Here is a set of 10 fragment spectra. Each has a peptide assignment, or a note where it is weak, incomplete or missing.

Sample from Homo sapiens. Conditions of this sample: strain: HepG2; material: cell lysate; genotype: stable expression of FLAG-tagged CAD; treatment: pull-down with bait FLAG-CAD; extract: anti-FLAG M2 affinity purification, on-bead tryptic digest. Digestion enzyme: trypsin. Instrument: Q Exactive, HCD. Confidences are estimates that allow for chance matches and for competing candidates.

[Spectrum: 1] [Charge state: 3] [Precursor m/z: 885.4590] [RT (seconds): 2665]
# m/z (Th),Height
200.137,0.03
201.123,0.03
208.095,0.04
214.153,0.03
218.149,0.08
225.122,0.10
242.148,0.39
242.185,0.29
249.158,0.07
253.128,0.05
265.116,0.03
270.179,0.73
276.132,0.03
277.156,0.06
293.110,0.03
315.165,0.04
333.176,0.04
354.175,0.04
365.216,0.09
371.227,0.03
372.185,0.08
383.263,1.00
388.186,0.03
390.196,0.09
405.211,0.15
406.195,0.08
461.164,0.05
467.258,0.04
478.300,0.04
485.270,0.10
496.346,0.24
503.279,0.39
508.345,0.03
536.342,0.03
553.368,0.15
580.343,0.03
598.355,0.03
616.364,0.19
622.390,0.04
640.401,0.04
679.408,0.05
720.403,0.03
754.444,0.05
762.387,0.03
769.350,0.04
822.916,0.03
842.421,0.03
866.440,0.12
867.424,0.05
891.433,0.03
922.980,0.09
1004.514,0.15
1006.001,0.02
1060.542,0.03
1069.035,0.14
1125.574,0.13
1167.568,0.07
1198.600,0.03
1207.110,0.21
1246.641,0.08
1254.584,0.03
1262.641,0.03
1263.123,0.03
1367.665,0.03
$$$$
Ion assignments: 200.137 y2-H2O; 201.123 y2-NH3; 214.153 a2; 218.149 y2; 225.122 b2-NH3; 242.148 b2; 365.216 y3; 388.186 b3-NH3; 405.211 b3; 406.195 internal YLE; 478.300 y4; 822.916 y14^2+; 866.440 y15^2+; 922.980 y16^2+; 1004.514 y17^2+; 1069.035 y18^2+; 1125.574 y19^2+; 1198.600 y20-NH3^2+; 1207.110 y20^2+; 1246.641 y11
Proposed sequence: LQYLEYLSQNRPPPNAYELFAK
Match confidence: 0.99
Share of listed intensity explained: 31% | Backbone bonds with an ion: 11 of 21 | From protein: Protein arginine N-methyltransferase 5 (PRMT5, O14744) | Species: Homo sapiens | Measured neutral mass: 2653.355 Da | Order taken from the database: L1-Q2, Q9-R11, P12-E18, A21-K22

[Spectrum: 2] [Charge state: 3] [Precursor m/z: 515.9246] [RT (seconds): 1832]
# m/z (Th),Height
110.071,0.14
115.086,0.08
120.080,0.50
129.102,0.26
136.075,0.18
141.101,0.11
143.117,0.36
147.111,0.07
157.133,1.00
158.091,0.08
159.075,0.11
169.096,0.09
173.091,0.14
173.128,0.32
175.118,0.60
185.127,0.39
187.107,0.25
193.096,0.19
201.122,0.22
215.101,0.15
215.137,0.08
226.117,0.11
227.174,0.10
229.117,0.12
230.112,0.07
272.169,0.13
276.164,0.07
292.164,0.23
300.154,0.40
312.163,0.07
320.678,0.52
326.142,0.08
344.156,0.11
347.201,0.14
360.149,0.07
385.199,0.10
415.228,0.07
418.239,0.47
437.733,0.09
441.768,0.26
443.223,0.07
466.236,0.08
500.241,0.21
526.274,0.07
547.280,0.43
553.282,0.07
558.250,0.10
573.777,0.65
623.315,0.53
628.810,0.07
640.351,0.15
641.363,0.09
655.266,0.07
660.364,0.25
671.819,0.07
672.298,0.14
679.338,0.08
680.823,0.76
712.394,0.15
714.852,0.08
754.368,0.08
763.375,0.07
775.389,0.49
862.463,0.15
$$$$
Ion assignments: 158.091 a2; 175.118 y1; 276.164 y2; 326.142 b4-H2O; 344.156 b4; 347.201 y3; 415.228 a5; 418.239 y4; 437.733 y8^2+; 443.223 b5; 547.280 y5; 558.250 b6; 655.266 b7-NH3; 660.364 y6; 672.298 b7; 775.389 y7
Proposed sequence: (+57.02)-AGTGVDNVDLEAATR
Match confidence: 0.45
Measured neutral mass: 1544.752 Da

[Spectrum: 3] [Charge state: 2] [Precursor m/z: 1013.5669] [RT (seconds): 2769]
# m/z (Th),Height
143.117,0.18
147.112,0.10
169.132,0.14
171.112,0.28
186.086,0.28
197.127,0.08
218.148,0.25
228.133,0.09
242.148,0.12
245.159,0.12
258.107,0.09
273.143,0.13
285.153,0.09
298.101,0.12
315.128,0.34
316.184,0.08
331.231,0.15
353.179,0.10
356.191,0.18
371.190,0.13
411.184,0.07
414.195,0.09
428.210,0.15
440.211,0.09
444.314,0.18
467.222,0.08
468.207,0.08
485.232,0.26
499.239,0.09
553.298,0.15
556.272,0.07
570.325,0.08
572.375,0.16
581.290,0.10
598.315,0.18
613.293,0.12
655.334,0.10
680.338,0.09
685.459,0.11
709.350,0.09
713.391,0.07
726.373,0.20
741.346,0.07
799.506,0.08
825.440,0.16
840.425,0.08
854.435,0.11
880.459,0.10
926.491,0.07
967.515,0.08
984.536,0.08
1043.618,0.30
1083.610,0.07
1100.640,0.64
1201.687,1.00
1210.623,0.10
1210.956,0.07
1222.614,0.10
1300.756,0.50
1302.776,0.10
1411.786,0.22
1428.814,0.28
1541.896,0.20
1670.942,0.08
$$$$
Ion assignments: 143.117 a2; 147.112 y1; 171.112 b2; 186.086 internal GQ; 218.148 y2; 228.133 b3; 242.148 internal LQ; 258.107 internal QE; 285.153 internal VGQ; 315.128 internal GQE; 331.231 y3; 353.179 internal QEL-H2O; 356.191 b4; 371.190 internal QEL; 414.195 internal VGQE; 428.210 internal GQEL; 444.314 y4; 467.222 b5-H2O; 468.207 b5-NH3; 485.232 b5; 570.325 a6; 572.375 y5; 581.290 b6-NH3; 598.315 b6; 685.459 y6; 709.350 b7-NH3; 713.391 internal PFNLQL; 726.373 b7; 799.506 y7; 825.440 b8; 926.491 b9; 1043.618 y9; 1083.610 y10-NH3; 1100.640 y10; 1201.687 y11; 1300.756 y12; 1411.786 y13-NH3; 1428.814 y13; 1541.896 y14; 1670.942 y15
Proposed sequence: AVGQELQVTGPFNLQLIAK
Match confidence: 0.99
Share of listed intensity explained: 77% | Backbone bonds with an ion: 16 of 18 | From protein: Multifunctional protein CAD (CAD, P27708) | Species: Homo sapiens | Measured neutral mass: 2025.119 Da | Order taken from the database: A1-V2, P11-F12

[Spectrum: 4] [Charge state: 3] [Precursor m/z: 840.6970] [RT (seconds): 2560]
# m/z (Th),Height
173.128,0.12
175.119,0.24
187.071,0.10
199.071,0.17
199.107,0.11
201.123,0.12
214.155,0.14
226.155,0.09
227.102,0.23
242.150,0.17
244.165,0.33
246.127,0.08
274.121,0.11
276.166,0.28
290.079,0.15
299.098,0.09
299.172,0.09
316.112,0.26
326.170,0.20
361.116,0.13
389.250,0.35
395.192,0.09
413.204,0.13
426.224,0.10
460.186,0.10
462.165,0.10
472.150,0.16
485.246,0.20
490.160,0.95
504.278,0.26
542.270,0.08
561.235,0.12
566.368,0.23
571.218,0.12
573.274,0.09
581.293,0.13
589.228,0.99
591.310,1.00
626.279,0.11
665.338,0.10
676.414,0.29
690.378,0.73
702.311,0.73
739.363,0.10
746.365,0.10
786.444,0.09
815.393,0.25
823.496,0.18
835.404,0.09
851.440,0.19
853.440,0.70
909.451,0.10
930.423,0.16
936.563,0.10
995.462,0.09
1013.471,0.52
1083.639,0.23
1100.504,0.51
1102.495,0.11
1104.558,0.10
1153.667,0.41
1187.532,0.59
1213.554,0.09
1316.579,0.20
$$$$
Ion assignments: 175.119 y1; 187.071 internal GE; 276.166 y2; 290.079 internal C(+57.02)E; 389.250 y3; 462.165 a4; 472.150 b4-H2O; 490.160 b4; 504.278 y4; 561.235 a5; 571.218 b5-H2O; 589.228 b5; 591.310 y5; 690.378 y6; 702.311 b6; 815.393 b7; 853.440 y7; 930.423 b8; 995.462 y8-H2O; 1013.471 y8; 1100.504 y9; 1187.532 y10; 1316.579 y11
Proposed sequence: (+57.02)-DGEMVLLDGGC(+57.02)ESSC(+57.02)YVSDITR
Match confidence: 0.25
Not ruled out: DGE(+57.02)MVLLDGGC(+57.02)ESSC(+57.02)YVSDITR (prob. 0.20); DGEM(+57.02)VLLDGGC(+57.02)ESSC(+57.02)YVSDITR (prob. 0.15); D(+57.02)GEMVLLDGGC(+57.02)ESSC(+57.02)YVSDITR (prob. 0.10)
The site of the modification is ambiguous.
Measured neutral mass: 2519.069 Da

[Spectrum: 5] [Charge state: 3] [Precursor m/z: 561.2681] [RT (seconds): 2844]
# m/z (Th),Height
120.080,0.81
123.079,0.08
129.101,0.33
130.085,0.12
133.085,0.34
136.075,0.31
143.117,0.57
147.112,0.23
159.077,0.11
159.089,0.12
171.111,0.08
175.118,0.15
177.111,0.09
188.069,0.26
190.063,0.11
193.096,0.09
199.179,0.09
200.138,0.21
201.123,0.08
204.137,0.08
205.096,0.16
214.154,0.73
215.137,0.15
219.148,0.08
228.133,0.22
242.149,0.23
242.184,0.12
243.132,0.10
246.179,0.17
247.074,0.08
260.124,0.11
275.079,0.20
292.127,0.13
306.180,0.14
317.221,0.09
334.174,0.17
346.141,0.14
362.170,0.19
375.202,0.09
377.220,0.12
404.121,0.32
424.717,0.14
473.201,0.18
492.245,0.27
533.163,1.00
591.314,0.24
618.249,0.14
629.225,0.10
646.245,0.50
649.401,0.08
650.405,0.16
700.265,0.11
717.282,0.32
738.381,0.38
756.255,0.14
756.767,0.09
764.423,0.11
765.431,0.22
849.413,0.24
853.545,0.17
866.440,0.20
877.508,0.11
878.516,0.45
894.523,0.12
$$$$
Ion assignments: 120.080 F immonium; 129.101 y1-H2O; 130.085 y1-NH3; 147.112 y1; 190.063 a1; 246.179 y2; 275.079 b2; 346.141 internal VDM; 362.170 internal FVD; 375.202 internal VQF; 377.220 y3; 404.121 b3; 424.717 y7-H2O^2+; 492.245 y4; 533.163 b4; 591.314 y5; 618.249 a5; 646.245 b5; 717.282 b6; 738.381 y6; 849.413 y7-NH3; 866.440 y7
Proposed sequence: (+57.02)-C(+57.02)GEEIAVQFVDMVK
Match confidence: 0.75
Measured neutral mass: 1680.782 Da

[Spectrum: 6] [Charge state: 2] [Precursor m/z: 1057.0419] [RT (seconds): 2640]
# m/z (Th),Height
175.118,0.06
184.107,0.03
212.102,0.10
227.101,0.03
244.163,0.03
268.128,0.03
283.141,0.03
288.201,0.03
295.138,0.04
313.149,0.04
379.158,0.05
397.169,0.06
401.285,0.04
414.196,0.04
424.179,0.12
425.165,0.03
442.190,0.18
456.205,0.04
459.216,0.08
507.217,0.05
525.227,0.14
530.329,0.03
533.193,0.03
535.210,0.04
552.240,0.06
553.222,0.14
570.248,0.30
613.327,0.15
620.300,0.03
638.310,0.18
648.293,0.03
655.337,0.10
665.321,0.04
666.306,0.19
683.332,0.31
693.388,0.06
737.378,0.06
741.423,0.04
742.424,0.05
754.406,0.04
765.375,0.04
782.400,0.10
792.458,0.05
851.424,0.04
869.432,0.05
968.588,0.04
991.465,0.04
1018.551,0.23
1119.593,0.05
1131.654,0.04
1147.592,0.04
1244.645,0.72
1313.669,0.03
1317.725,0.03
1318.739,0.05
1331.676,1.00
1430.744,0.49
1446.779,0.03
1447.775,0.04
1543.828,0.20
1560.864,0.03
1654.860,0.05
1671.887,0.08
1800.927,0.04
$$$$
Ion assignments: -
Proposed sequence: unassigned
Measured neutral mass: 2112.069 Da

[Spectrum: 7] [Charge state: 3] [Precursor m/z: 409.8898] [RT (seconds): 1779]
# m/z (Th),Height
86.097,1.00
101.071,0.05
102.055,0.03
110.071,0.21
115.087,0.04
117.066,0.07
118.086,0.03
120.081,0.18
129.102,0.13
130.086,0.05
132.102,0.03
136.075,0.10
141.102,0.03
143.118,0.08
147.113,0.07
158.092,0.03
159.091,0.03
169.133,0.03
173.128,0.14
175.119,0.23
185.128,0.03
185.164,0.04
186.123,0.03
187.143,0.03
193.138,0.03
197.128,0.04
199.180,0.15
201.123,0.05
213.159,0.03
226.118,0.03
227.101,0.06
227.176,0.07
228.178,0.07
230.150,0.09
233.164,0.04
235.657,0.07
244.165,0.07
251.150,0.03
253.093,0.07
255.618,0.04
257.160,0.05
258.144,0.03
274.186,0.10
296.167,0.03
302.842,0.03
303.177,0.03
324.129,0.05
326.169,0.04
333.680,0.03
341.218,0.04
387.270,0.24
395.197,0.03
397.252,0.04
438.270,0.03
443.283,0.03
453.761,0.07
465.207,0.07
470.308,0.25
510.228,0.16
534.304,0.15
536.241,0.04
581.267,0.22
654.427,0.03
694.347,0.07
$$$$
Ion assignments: 86.097 L/I immonium; 110.071 H immonium; 117.066 a1; 158.092 y1-NH3; 175.119 y1; 185.128 internal AI; 185.164 internal IV-CO; 213.159 internal IV; 230.150 a2; 251.150 internal LH; 253.093 internal HD; 255.618 b4^2+; 257.160 y2-NH3; 258.144 b2; 274.186 y2; 324.129 internal HDA; 387.270 y3; 395.197 b3; 470.308 y4-CH4SO; 510.228 b4; 534.304 y4; 581.267 b5; 654.427 y6-CH4SO; 694.347 b6
Proposed sequence: (+57.02)-SLHDAIM(+15.99)IVR
Match confidence: 0.50
Not ruled out: SLH(+57.02)DAIM(+15.99)IVR (prob. 0.20)
The site of the modification is ambiguous.
Measured neutral mass: 1226.648 Da

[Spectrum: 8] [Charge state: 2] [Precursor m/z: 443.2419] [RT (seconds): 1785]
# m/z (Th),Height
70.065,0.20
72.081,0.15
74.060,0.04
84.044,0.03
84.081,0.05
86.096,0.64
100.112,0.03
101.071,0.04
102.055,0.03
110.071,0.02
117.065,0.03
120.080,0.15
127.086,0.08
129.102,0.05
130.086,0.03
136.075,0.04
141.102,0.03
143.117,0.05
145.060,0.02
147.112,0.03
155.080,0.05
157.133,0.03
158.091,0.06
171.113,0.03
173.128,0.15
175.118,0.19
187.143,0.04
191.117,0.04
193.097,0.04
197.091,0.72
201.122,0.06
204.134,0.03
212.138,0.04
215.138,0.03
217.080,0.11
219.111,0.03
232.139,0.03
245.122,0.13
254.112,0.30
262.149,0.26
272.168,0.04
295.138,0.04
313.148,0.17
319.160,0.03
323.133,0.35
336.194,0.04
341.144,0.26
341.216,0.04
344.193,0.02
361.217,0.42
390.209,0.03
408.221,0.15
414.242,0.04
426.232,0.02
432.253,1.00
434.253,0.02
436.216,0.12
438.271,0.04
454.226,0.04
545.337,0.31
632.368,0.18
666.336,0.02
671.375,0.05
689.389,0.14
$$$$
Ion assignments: 72.081 V immonium; 86.096 L/I immonium; 117.065 internal GS-CO; 143.117 internal AV-CO; 145.060 internal GS; 158.091 y1-NH3; 171.113 internal AV; 173.128 internal SL-CO; 175.118 y1; 197.091 b2; 201.122 internal SL; 245.122 y2-NH3; 254.112 b3; 262.149 y2; 313.148 a4; 323.133 b4-H2O; 336.194 y7-H2O^2+; 341.144 b4; 344.193 y3-NH3; 361.217 y3; 414.242 y4-H2O; 426.232 a5; 432.253 y4; 436.216 b5-H2O; 454.226 b5; 545.337 y5; 632.368 y6; 671.375 y7-H2O; 689.389 y7
Proposed sequence: VN(-17.03)GSLAVSR
Match confidence: 0.75
Measured neutral mass: 884.469 Da

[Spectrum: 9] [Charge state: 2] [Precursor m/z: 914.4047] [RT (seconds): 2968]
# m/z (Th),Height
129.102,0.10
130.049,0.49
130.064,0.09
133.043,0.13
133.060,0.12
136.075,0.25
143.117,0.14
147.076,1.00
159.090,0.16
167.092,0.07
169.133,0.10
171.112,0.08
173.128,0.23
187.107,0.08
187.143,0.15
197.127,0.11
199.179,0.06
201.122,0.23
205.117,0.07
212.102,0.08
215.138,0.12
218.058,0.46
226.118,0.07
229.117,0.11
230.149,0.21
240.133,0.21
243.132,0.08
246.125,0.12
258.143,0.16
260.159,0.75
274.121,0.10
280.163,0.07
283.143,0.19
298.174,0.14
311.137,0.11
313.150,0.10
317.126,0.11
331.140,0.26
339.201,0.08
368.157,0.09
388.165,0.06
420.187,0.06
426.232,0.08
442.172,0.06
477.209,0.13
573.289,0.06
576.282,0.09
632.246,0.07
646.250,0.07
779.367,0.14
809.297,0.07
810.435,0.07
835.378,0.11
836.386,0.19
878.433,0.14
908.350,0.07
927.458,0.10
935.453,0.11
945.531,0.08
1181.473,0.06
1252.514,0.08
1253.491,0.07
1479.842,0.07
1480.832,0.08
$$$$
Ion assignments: 130.049 y1-NH3; 133.043 C(cam) immonium; 143.117 a2; 147.076 y1; 159.090 W immonium; 171.112 b2; 187.107 internal SV; 201.122 internal VE-CO; 218.058 internal GC(+57.02); 229.117 internal VE; 230.149 a3; 240.133 b3-H2O; 243.132 y2-NH3; 246.125 internal C(+57.02)I-CO; 258.143 b3; 260.159 y2; 274.121 internal C(+57.02)I; 317.126 internal VGC(+57.02); 331.140 internal C(+57.02)AV; 388.165 internal C(+57.02)AVG; 420.187 y3; 426.232 b5-H2O; 477.209 y4; 573.289 b6; 576.282 y5; 835.378 b8; 1252.514 b11
Proposed sequence: IGSSVEFDWC(+57.02)AVGC(+57.02)IQ
Match confidence: 0.99
Share of listed intensity explained: 59% | Backbone bonds with an ion: 9 of 15 | From protein: Multifunctional protein CAD (CAD, P27708) | Species: Homo sapiens | Measured neutral mass: 1826.795 Da | Order taken from the database: I1-G2, S4-E6, F7-D8, W9-A11

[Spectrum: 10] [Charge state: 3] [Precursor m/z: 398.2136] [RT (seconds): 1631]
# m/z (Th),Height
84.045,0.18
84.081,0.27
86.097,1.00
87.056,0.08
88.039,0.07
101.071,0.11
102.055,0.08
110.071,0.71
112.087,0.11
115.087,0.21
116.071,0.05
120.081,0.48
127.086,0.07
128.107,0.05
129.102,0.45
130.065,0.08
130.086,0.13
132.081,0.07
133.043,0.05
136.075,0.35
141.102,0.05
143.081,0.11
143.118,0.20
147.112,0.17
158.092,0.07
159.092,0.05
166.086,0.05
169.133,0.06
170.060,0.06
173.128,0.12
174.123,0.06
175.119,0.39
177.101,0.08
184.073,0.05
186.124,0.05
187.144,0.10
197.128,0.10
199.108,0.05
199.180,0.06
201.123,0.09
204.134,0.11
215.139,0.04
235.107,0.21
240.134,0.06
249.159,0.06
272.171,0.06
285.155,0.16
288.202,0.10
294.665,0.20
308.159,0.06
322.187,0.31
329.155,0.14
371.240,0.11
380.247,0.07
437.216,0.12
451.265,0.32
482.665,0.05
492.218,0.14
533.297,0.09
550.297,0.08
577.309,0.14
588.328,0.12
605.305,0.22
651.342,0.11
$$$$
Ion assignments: 86.097 L/I immonium; 88.039 D immonium; 110.071 H immonium; 112.087 R-NH3 immonium; 136.075 Y immonium; 158.092 y1-NH3; 175.119 y1; 288.202 y2; 294.665 y4^2+; 329.155 b2; 451.265 y3; 492.218 b3; 577.309 a4; 588.328 y4; 605.305 b4
Proposed sequence: (+57.02)-RDYLHYIR
Match confidence: 0.45
Not ruled out: RD(+57.02)YLHYIR (prob. 0.30)
The site of the modification is ambiguous.
Measured neutral mass: 1191.619 Da